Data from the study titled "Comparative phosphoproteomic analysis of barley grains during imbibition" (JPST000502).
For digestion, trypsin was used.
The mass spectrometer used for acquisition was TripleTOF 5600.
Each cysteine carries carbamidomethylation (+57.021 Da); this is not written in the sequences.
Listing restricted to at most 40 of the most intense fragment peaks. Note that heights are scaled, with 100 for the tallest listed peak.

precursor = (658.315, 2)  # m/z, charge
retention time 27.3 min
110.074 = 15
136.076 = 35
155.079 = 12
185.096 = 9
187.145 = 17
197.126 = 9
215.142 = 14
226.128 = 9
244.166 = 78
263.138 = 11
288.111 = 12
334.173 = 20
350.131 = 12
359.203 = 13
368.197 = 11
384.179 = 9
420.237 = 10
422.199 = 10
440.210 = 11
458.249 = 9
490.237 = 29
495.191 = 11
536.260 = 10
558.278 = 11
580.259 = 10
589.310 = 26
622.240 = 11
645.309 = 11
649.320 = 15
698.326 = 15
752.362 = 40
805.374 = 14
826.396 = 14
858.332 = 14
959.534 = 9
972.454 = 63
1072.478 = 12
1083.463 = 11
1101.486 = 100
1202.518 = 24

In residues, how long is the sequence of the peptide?
11 residues in total.

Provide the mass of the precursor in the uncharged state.
Take the m/z, subtract 1.00728, multiply what remains by 2, and you get 1314.615 Da.

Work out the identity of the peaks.
244.17 is y2 +PK, 490.24 is y4 +MD, 589.31 is y5 +V, 752.36 is y6 +Y, 972.45 is y8 +GY, 1101.49 is y9 +E, 1202.52 is y10 +T, 215.14 is b2 +LT, 826.40 is b7, 1072.48 is b9 +MD, 1083.46 is y9-H2O, 197.13 is b2-H2O, 187.15 is a2, 649.32 is precursor-H2O++, 263.14 is int. YV, 136.08 is imm(Y)

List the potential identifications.
LTEGYYVMDPK
Assignment confidence: firm
Competing matches: nothing close

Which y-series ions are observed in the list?
y2, y4, y5, y6, y8, y9 and y10.

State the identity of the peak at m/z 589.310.
Peak at m/z 589.310, assigned y5: the last 5 residues (VMDPK), charge 1+.

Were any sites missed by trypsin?
None present.

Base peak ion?
The ion observed at m/z 1101.486 is y9. It represents the last 9 residues (EGYYVMDPK), charge 1+.